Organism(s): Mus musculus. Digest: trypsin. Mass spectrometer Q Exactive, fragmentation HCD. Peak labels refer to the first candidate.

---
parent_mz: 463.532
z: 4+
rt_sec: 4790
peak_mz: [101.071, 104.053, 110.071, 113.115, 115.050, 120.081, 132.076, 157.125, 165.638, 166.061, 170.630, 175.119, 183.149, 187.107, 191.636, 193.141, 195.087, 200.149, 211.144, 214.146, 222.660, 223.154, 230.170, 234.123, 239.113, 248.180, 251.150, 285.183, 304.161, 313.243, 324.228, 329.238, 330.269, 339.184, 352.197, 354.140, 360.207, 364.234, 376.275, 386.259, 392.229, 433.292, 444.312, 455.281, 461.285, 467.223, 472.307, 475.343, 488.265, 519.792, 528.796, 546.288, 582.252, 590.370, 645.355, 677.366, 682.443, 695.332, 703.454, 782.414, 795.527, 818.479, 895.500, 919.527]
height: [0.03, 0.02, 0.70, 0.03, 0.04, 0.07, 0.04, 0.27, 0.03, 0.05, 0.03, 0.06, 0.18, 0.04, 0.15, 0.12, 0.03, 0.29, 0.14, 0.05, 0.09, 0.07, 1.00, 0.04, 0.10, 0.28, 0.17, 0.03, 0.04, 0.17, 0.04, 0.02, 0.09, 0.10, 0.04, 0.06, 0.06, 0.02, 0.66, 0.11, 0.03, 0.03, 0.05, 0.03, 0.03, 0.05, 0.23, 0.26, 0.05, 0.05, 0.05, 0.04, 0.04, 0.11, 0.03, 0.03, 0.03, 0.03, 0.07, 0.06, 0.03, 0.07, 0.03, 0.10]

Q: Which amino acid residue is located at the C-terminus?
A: Lysine (K).

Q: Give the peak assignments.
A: 376.275: y1 | 475.343: y2 | 590.370: y3 | 703.454: y4 | 818.479: y5 | 919.527: y6 | 528.796: y7^2 | 472.307: b2 | 285.183: b3^2 | 682.443: b4 | 795.527: b5 | 519.792: y7-18^2 | 455.281: b2-17 | 444.312: a2 | 324.228: int PIL | 352.197: int LHT | 354.140: int HTD | 364.234: int ILH | 461.285: int PILH | 467.223: int LHTD | 110.071: imm. H | 230.170: intact tag

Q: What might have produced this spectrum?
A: NK[TMT6plex]PILHTDLDVK[TMT6plex]
Est. probability: 99%
Runners-up: none found

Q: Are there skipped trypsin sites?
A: No site was missed.